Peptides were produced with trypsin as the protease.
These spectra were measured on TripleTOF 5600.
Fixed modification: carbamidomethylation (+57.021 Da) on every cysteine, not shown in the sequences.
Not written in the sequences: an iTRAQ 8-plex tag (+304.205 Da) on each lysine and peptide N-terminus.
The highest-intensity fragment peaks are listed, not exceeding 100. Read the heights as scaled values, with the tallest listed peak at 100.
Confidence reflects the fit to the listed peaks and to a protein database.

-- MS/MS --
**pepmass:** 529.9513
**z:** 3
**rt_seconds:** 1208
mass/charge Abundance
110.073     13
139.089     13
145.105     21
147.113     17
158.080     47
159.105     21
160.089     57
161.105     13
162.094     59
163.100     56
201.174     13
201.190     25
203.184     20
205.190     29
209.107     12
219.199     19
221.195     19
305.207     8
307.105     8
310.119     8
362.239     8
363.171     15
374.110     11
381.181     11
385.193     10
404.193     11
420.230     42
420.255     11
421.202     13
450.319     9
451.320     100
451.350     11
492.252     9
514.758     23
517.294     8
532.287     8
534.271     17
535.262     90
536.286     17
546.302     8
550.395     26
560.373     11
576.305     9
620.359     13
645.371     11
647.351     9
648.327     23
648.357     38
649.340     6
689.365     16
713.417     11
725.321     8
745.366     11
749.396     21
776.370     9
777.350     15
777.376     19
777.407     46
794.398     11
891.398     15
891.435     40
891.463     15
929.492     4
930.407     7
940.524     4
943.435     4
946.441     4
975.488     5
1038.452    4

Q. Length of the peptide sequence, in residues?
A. Its length is 8 residues.

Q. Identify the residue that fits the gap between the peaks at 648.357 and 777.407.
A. The gap equals 129.050 and corresponds to glutamate (E), which has a residue mass of 129.043.

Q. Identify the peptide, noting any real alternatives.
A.
1. DDIENM[+15.9949]VK [99%]

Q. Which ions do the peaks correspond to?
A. y1 451.32, b2 535.26, y2 550.40, y7-NH3 2+ 576.31, a3 620.36, b3 648.36, b4 777.41, b5 891.44, y5 940.52, b6 1038.45